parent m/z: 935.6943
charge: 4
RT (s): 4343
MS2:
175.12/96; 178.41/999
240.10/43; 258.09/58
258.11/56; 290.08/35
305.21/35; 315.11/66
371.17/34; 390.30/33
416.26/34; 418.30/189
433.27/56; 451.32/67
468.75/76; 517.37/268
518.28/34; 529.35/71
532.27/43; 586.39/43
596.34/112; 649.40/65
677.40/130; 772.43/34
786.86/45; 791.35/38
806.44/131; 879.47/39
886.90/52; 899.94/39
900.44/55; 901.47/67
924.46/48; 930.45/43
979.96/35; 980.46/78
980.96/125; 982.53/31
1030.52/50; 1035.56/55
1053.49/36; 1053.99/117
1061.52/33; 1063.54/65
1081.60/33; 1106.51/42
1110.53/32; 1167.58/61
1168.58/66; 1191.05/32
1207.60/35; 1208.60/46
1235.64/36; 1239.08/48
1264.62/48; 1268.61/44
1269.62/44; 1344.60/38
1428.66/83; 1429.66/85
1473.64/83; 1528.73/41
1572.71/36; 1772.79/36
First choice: (+304.21)-IVC(+57.02)EQEGSGPC(+57.02)LFC(+57.02)GTLVC(+57.02)THEEQDILQR, high, 99%
PTMs: a TMTpro tag on the N-terminus, carbamidomethylation on C3, carbamidomethylation on C11, carbamidomethylation on C14 and carbamidomethylation on C19; Formula: C150[13C]7H252N42[15N]2O53S4; Monoisotopic mass: 3738.7435 Da; Precursor error: +1.2 ppm; Protein match: Activating signal cointegrator 1 (TRIP4, Q15650); Species: Homo sapiens; Observed mass: 3738.748 Da; Order not shown by the fragments: Q5-E6, G7-S8, P10-L12, G15-V18, Q24-D25, L27-Q28
Assigned peaks: 175.12: y1 | 305.21: whole tag | 315.11: int GPC(+57.02) | 371.17: int PC(+57.02)L | 390.30: a1 | 416.26: y3 | 418.30: b1 | 517.37: b2 | 529.35: y4 | 649.40: a3 | 677.40: b3 | 772.43: y6 | 806.44: b4 | 899.94: y15²⁺ | 900.44: y15²⁺ M+1 | 901.47: y7 | 979.96: y16²⁺ | 980.46: y16²⁺ M+1 | 980.96: y16²⁺ M+2 | 1030.52: y8 | 1053.49: y17²⁺ | 1063.54: b6 | 1167.58: y9 | 1168.58: y9 M+1 | 1207.60: b8 | 1208.60: b8 M+1 | 1264.62: b9 | 1268.61: y10 | 1269.62: y10 M+1 | 1428.66: y11 | 1429.66: y11 M+1

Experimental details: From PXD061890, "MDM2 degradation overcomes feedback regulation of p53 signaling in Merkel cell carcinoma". Sample species: Homo sapiens. Digestion protease: trypsin. Fragment spectra were generated by HCD and measured on Orbitrap Fusion Lumos.